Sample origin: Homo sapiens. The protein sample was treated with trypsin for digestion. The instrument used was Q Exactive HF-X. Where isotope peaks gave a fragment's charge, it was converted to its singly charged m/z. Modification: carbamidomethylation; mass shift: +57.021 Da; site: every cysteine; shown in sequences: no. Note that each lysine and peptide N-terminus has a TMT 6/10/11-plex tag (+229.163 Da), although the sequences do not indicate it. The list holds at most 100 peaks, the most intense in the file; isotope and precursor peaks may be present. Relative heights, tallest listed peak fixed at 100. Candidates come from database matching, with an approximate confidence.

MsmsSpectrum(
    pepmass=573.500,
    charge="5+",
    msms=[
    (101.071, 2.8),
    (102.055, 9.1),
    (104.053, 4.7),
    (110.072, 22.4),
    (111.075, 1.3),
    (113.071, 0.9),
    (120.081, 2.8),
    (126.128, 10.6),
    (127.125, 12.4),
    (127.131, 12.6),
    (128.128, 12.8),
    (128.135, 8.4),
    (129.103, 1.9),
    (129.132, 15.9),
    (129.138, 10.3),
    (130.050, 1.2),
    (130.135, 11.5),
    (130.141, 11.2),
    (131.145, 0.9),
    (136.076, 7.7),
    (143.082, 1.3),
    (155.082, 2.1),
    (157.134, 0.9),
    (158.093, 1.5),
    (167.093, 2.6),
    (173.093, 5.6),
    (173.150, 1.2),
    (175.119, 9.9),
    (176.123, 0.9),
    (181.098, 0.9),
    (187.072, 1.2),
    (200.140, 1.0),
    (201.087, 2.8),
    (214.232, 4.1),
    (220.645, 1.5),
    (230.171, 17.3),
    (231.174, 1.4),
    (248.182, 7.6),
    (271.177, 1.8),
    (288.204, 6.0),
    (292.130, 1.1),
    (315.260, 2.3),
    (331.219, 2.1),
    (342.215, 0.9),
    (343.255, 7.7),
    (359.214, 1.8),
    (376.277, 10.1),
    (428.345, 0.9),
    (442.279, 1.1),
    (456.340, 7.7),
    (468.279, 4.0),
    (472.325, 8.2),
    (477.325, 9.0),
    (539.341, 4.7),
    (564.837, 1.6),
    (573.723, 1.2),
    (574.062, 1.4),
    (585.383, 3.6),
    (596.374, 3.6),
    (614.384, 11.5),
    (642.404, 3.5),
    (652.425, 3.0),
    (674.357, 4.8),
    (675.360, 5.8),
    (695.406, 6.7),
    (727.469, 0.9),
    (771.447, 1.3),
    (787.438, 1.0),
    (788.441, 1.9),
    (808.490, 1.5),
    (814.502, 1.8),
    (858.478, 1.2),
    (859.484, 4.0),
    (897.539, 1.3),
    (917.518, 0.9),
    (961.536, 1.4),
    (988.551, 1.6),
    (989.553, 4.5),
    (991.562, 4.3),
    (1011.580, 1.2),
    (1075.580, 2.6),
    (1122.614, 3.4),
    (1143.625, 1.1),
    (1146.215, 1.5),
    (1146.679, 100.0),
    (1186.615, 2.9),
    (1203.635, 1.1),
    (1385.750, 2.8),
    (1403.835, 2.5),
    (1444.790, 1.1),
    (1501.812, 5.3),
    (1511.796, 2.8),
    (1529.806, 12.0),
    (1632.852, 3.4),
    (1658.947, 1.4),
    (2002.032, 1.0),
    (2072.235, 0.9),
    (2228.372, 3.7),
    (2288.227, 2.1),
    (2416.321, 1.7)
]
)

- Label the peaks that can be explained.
  y1 +K at 376.277; y2 +T at 477.325; y3 +H at 614.384; y4 +I at 727.469; y5 +S at 814.502; y6 +M(ox) at 961.536; y7 +N at 1075.580; y8 +Q at 1203.635; b1 +L at 343.255; b2 +L at 456.340; b3 +E at 585.383; b4 +G at 642.404; b5 +E at 771.447; b8 +ESR at 1143.625; b10 +LE at 1385.750; b12 +SG at 1529.806; y3-H2O at 596.374; y6-CH4SO at 897.539; y7-CH4SO at 1011.580; y8-NH3 at 1186.615; b12-H2O at 1511.796; a1 at 315.260; a2 at 428.345; a12 at 1501.812; imm(Q) at 101.071; imm(E) at 102.055; imm(M) at 104.053; imm(H) at 110.072; cleaved tag at 230.171; tag reporter at 126.128; tag reporter at 127.125; tag reporter at 127.131; tag reporter at 128.128; tag reporter at 128.135; tag reporter at 129.132; tag reporter at 129.138; tag reporter at 130.135; tag reporter at 130.141; tag reporter at 131.145; imm(H) M+1 at 111.075; cleaved tag M+1 at 231.174

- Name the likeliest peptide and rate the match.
  LLEGEESRLESGMQNM(ox)SIHTK
Posterior probability: 0.99
Alternative assignments: none found

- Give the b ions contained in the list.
  b1, b2, b3, b4, b5, b8, b10 and b12.

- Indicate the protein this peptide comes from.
  Keratin, type II cytoskeletal 8 (KRT8, P05787), residues 394 to 414.

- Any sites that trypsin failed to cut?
  1; cleavage was missed after R8.